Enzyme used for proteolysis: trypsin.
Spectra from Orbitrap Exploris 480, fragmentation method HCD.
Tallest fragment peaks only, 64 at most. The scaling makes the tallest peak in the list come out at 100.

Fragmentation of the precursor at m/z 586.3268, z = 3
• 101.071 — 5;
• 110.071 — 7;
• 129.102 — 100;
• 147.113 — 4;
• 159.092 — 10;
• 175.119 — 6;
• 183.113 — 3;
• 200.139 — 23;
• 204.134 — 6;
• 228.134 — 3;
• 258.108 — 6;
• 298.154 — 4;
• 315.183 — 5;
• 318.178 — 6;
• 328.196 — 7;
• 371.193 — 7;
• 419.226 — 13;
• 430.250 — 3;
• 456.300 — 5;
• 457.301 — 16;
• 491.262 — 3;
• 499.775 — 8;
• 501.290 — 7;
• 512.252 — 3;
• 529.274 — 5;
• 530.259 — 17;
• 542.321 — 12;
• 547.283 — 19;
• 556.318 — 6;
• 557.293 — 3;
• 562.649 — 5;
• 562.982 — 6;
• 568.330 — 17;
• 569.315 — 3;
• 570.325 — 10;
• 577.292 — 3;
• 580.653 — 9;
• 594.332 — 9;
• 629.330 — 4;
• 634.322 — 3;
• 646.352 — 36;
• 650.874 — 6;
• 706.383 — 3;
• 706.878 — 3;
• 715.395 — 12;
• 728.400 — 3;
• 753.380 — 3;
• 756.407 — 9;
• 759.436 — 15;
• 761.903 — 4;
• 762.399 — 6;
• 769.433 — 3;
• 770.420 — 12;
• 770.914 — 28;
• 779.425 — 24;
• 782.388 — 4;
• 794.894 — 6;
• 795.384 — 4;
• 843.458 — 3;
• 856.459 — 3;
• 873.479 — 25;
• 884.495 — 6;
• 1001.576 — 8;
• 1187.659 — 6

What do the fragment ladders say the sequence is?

The precursor, m/z 586.3268 with charge state 3+, has neutral mass 1755.959 Da.

y series from the C-terminal end, starting value H2O + H+ (19.018):
y1 147.113: +128.095 = K
y2 204.134: +57.021 = G
y3 318.178: +114.044 = N
y4 419.226: +101.048 = T
y5 547.283: +128.057 = Q
y6 646.352: +99.069 = V
y7 759.436: +113.084 = L/I
y8 873.479: +114.043 = N
y9 1001.576: +128.097 = K
y10 1187.659: +186.083 = W
Step from the last y ion to MH+: 569.31 = a gap of unknown composition

b-ion ladder, read starting at the N-terminus, from a single proton (1.007):
b2 200.139: +199.132 = a gap that may be A + K (this step gives no order)
b3 328.196: +128.057 = Q
b5 570.325: +242.129 = a gap that may be E + L/I, or K + N (this step gives no order)
b6 756.407: +186.082 = W
b7 884.495: +128.088 = K

Together the steps give <gap 199.132>Q<gap 242.129>WKNLVQTNGK, with each open stretch written as its mass. Read L as L or I.

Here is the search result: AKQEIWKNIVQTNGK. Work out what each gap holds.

AK accounts for the 199.132 gap (calc. 199.132).
EI accounts for the 242.129 gap (calc. 242.127).
The peptide's calculated mass is 1755.963 Da.

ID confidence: high
Assignments:
147.113  y1
204.134  y2
318.178  y3
419.226  y4
547.283  y5
646.352  y6
759.436  y7
873.479  y8
1001.576  y9
501.290  y9++
1187.659  y10
594.332  y10++
650.874  y11++
715.395  y12++
779.425  y13++
562.649  y14+++
200.139  b2
328.196  b3
570.325  b5
756.407  b6
884.495  b7
499.775  b8++
556.318  b9++
129.102  y1-H2O
529.274  y5-H2O
530.259  y5-NH3
629.330  y6-NH3
856.459  y8-NH3
706.383  y12-H2O++
706.878  y12-NH3++
770.420  y13-H2O++
770.914  y13-NH3++
183.113  b2-NH3
491.262  b8-NH3++
580.653  parent-NH3+++
228.134  NI internal
258.108  QE internal
315.183  WK internal
371.193  QEI internal
101.071  immonium Q
159.092  immonium W
562.982  y14+++ isotope